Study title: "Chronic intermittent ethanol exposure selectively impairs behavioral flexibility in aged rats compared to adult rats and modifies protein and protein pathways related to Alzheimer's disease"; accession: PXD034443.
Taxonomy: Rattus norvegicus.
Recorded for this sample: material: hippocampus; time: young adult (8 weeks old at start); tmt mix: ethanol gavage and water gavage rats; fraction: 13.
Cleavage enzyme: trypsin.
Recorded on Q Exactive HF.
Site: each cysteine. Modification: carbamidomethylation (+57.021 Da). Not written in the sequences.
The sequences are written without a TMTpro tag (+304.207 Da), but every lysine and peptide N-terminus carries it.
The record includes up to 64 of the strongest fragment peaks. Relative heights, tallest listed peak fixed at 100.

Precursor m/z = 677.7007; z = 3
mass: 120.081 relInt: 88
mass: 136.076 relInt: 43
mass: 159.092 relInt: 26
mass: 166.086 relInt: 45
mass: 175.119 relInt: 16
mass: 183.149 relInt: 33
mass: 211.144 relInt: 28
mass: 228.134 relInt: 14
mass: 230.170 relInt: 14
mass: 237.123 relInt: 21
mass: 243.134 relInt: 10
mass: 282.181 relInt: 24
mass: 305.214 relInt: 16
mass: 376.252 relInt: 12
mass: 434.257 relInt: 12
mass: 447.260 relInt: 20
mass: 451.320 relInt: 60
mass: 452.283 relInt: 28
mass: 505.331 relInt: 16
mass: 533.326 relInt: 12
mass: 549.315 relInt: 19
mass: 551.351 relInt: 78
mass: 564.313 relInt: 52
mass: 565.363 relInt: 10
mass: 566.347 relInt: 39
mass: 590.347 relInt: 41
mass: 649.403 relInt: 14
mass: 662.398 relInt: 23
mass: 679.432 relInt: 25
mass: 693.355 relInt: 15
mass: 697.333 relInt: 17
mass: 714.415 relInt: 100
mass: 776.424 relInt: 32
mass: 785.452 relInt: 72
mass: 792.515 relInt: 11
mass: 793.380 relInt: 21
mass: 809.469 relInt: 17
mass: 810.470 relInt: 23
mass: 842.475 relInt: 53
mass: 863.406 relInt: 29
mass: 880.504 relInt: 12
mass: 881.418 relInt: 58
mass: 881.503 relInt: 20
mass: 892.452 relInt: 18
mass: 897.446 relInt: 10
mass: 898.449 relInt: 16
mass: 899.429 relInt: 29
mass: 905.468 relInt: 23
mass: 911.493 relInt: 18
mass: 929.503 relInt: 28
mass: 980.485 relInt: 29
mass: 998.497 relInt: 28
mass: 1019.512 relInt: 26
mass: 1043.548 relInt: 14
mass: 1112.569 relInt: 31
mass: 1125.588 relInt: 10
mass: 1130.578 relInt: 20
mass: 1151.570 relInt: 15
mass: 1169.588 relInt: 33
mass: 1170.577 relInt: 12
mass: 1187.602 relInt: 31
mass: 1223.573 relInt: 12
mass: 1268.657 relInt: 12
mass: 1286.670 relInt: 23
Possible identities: {"FVYAGSNSGVVQAPLAF": "99%"}
Mods: only the fixed ones
Formula: C89[13C]7H144N20[15N]2O26
Intensity explained: 50%
Identified fragments:
mass: 120.081 relInt: 88 annotation: Imm-F
mass: 136.076 relInt: 43 annotation: Imm-Y
mass: 159.092 relInt: 26 annotation: n/a
mass: 166.086 relInt: 45 annotation: y1
mass: 175.119 relInt: 16 annotation: n/a
mass: 183.149 relInt: 33 annotation: int. PL-CO
mass: 211.144 relInt: 28 annotation: int. PL
mass: 228.134 relInt: 14 annotation: int. VQ
mass: 230.170 relInt: 14 annotation: n/a
mass: 237.123 relInt: 21 annotation: y2
mass: 243.134 relInt: 10 annotation: n/a
mass: 282.181 relInt: 24 annotation: int. APL
mass: 305.214 relInt: 16 annotation: whole tag
mass: 376.252 relInt: 12 annotation: n/a
mass: 434.257 relInt: 12 annotation: n/a
mass: 447.260 relInt: 20 annotation: y4
mass: 451.320 relInt: 60 annotation: n/a
mass: 452.283 relInt: 28 annotation: b1
mass: 505.331 relInt: 16 annotation: n/a
mass: 533.326 relInt: 12 annotation: n/a
mass: 549.315 relInt: 19 annotation: n/a
mass: 551.351 relInt: 78 annotation: b2
mass: 564.313 relInt: 52 annotation: n/a
mass: 565.363 relInt: 10 annotation: n/a
mass: 566.347 relInt: 39 annotation: n/a
mass: 590.347 relInt: 41 annotation: n/a
mass: 649.403 relInt: 14 annotation: n/a
mass: 662.398 relInt: 23 annotation: n/a
mass: 679.432 relInt: 25 annotation: n/a
mass: 693.355 relInt: 15 annotation: n/a
mass: 697.333 relInt: 17 annotation: n/a
mass: 714.415 relInt: 100 annotation: b3
mass: 776.424 relInt: 32 annotation: n/a
mass: 785.452 relInt: 72 annotation: b4
mass: 792.515 relInt: 11 annotation: n/a
mass: 793.380 relInt: 21 annotation: n/a
mass: 809.469 relInt: 17 annotation: n/a
mass: 810.470 relInt: 23 annotation: n/a
mass: 842.475 relInt: 53 annotation: b5
mass: 863.406 relInt: 29 annotation: n/a
mass: 880.504 relInt: 12 annotation: n/a
mass: 881.418 relInt: 58 annotation: n/a
mass: 881.503 relInt: 20 annotation: n/a
mass: 892.452 relInt: 18 annotation: n/a
mass: 897.446 relInt: 10 annotation: n/a
mass: 898.449 relInt: 16 annotation: n/a
mass: 899.429 relInt: 29 annotation: n/a
mass: 905.468 relInt: 23 annotation: n/a
mass: 911.493 relInt: 18 annotation: b6-H2O
mass: 929.503 relInt: 28 annotation: b6
mass: 980.485 relInt: 29 annotation: n/a
mass: 998.497 relInt: 28 annotation: n/a
mass: 1019.512 relInt: 26 annotation: n/a
mass: 1043.548 relInt: 14 annotation: b7
mass: 1112.569 relInt: 31 annotation: b8-H2O
mass: 1125.588 relInt: 10 annotation: n/a
mass: 1130.578 relInt: 20 annotation: b8
mass: 1151.570 relInt: 15 annotation: n/a
mass: 1169.588 relInt: 33 annotation: b9-H2O
mass: 1170.577 relInt: 12 annotation: b9-NH3
mass: 1187.602 relInt: 31 annotation: b9
mass: 1223.573 relInt: 12 annotation: n/a
mass: 1268.657 relInt: 12 annotation: b10-H2O
mass: 1286.670 relInt: 23 annotation: b10